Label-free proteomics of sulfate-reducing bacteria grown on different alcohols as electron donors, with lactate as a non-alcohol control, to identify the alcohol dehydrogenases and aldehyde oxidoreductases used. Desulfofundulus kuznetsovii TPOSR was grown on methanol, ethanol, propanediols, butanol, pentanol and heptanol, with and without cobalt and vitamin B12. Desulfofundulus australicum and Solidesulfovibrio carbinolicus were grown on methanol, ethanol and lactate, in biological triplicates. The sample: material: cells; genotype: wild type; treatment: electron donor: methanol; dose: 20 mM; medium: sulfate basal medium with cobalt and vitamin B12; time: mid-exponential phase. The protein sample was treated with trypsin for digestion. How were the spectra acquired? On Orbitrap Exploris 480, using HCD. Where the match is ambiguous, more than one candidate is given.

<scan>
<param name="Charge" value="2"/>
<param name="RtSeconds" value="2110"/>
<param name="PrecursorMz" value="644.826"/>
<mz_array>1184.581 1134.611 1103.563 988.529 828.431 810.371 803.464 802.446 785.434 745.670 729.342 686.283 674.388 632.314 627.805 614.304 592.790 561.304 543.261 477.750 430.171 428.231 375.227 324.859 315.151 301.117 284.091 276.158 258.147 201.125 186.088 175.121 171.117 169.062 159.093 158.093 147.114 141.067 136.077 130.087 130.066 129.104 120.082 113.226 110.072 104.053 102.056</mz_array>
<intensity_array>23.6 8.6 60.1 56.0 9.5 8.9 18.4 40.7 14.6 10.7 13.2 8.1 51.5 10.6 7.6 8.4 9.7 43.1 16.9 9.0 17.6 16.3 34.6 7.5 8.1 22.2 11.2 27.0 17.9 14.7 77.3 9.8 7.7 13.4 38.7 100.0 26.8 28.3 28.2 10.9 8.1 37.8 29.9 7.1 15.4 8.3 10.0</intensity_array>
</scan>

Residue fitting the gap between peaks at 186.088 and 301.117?
The peaks are 115.029 apart, matching aspartate (D) with residue mass 115.027.

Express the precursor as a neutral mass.
By the relation M = (m/z − 1.00728) × 2, M is 1287.637 Da.

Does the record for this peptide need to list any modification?
Modifications to report: none.

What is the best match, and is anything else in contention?
NADWQLWVEK (very high, 99%)

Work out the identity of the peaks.
102.056 (imm E), 129.104 (y1-H2O), 130.087 (y1-NH3), 147.114 (y1), 158.093 (a2), 159.093 (imm W), 169.062 (b2-NH3), 186.088 (b2), 258.147 (y2-H2O), 276.158 (y2), 284.091 (b3-NH3), 301.117 (b3), 375.227 (y3), 428.231 (int WQL), 543.261 (int DWQL), 561.304 (y4), 674.388 (y5), 785.434 (y6-NH3), 802.446 (y6), 988.529 (y7), 1103.563 (y8)

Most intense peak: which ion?
m/z 158.093, ion a2, the first 2 residues (NA), charge 1+, minus CO.